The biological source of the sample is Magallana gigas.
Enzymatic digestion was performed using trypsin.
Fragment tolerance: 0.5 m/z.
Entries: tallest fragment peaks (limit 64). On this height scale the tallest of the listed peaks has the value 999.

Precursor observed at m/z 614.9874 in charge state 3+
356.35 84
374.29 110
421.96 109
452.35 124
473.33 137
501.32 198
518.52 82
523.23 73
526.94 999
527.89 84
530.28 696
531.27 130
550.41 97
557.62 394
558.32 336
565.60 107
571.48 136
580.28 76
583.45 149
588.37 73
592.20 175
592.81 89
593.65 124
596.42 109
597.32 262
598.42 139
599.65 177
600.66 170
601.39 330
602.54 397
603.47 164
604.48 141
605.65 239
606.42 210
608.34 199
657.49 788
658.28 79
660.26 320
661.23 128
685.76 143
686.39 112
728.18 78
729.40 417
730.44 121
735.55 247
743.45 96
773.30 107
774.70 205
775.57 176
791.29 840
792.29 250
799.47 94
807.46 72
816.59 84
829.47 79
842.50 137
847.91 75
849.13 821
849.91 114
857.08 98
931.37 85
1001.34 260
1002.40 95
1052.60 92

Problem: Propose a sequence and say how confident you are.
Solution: C(cam)AEEGLMPILQAGVQVK
Match confidence: almost certain

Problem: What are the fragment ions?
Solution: 526.94 y10²⁺ | 791.29 b7 | 849.13 b16²⁺ | 657.49 b12²⁺ | 530.28 y5 | 729.40 y7 | 557.62 b10²⁺ | 601.39 y6 | 660.26 b6 | 1001.34 b9 | 792.29 b7 M+1 | 735.55 b14²⁺ | 501.32 b9²⁺ | 685.76 b13²⁺ | 473.33 y4 | 842.50 y8 | 531.27 y5 M+1 | 661.23 b6 M+1 | 730.44 y7 M+1 | 374.29 y3 | 421.96 y8²⁺ | 773.30 b7-H2O | 1002.40 b9 M+1 | 799.47 b15²⁺ | 1052.60 y10 | 592.81 y11²⁺

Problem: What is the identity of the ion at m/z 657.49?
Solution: The peak at m/z 657.49 is assigned to b12²⁺, which represents the first 12 residues (CAEEGLMPILQA), charge 2+.

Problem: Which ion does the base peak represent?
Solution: m/z 526.94 represents y10²⁺, namely the last 10 residues (PILQAGVQVK), charge 2+.